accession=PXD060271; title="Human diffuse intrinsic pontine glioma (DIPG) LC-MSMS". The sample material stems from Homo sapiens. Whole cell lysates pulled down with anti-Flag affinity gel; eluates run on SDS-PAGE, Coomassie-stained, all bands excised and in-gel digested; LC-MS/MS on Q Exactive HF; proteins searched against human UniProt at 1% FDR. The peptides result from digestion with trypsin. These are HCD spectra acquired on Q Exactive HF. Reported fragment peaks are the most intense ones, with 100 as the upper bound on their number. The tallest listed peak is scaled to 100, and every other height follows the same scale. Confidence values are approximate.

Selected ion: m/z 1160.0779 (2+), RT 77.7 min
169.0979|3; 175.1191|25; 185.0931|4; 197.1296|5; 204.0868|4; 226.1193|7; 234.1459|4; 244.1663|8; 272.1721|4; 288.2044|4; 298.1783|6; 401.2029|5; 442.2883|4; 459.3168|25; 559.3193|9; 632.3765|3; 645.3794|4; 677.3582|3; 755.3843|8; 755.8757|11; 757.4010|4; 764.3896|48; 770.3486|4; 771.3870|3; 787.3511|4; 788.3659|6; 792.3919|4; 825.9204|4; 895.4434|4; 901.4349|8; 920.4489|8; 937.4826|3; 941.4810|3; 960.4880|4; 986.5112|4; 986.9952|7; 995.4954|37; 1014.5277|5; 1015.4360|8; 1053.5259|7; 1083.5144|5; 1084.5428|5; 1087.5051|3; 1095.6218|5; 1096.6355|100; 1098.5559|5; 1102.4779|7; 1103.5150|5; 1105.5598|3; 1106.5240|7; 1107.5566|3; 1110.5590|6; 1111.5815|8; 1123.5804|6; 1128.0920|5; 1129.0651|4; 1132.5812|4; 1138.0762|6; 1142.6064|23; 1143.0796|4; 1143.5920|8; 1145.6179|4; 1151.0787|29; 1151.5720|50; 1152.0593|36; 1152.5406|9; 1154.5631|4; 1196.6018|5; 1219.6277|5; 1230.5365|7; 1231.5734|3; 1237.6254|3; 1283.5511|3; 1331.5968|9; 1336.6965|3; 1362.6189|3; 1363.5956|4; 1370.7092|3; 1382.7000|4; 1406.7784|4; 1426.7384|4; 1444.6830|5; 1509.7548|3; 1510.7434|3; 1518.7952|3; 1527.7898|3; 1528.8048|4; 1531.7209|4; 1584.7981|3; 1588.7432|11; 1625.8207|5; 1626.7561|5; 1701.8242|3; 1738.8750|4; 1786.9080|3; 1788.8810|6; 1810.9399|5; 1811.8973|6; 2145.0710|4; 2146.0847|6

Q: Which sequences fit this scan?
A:
1) ITDAYLDQYLWYEADKRR [99%]

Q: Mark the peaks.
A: 175.1191 = y1, 459.3168 = y3, 645.3794 = y5, 937.4826 = y7, 1123.5804 = y8, 1527.7898 = y11, 764.3896 = y11^2+, 995.4954 = y15^2+, 1103.5150 = y17^2+, 401.2029 = b4, 677.3582 = b6, 792.3919 = b7, 920.4489 = b8, 1083.5144 = b9, 1196.6018 = b10, 2145.0710 = b17, 442.2883 = y3-NH3, 757.4010 = y6-NH3, 1105.5598 = y8-H2O, 1106.5240 = y8-NH3, 1219.6277 = y9-NH3, 1382.7000 = y10-NH3, 1509.7548 = y11-H2O, 1510.7434 = y11-NH3, 755.3843 = y11-H2O^2+, 755.8757 = y11-NH3^2+, 1738.8750 = y13-NH3, 986.5112 = y15-H2O^2+, 986.9952 = y15-NH3^2+, 197.1296 = b2-H2O, 1151.0787 = precursor-H2O^2+, 1151.5720 = precursor-NH3^2+, 1528.8048 = y11 13C, 2146.0847 = b17 13C

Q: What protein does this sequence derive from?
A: Pre-mRNA-processing-splicing factor 8 (PRPF8, Q6P2Q9), residues 917 to 934.

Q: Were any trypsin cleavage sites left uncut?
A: The count is 2, after K16 and R17.

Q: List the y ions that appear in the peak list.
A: y1, y3, y5, y7, y8, y11, y15 and y17.